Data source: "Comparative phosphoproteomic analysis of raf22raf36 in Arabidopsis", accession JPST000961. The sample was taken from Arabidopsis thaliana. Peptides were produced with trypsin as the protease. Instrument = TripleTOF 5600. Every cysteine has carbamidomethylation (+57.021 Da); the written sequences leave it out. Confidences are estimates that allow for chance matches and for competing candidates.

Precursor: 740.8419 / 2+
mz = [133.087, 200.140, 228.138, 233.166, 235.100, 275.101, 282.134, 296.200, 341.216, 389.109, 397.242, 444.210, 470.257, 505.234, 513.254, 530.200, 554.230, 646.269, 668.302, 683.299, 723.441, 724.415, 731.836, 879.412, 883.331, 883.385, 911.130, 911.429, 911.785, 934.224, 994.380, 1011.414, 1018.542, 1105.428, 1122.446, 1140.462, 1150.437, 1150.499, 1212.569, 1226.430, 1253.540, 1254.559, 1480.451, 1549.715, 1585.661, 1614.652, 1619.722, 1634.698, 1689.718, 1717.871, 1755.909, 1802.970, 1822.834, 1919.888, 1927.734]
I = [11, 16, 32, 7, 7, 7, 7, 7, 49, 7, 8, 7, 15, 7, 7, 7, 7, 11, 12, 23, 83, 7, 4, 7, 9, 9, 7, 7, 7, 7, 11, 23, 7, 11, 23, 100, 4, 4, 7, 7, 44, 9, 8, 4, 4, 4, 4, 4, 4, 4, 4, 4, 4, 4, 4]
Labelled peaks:
| m/z | ion |
|---|---|
| 200.140 | a2 |
| 228.138 | b2 |
| 341.216 | b3 |
| 470.257 | b4 |
| 554.230 | y4 |
| 683.299 | y5 |
| 731.836 | prec-18^2+ |
| 883.385 | y7 |
| 994.380 | y8-17 |
| 1011.414 | y8 |
| 1122.446 | y9-18 |
| 1140.462 | y9 |
| 1253.540 | y10 |
| 1254.559 | y10 M+1 |
Sequence: NLIEQAEQ(+0.98)DYEK
Posterior probability: 98%
PTMs: deamidation on Q8
Elemental formula: C63H97N15O26
Calculated monoisotopic mass: 1479.6729 Da
Matched intensity: 52%
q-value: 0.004
Order not shown by the fragments: N1-L2, A6-E7, D9-K12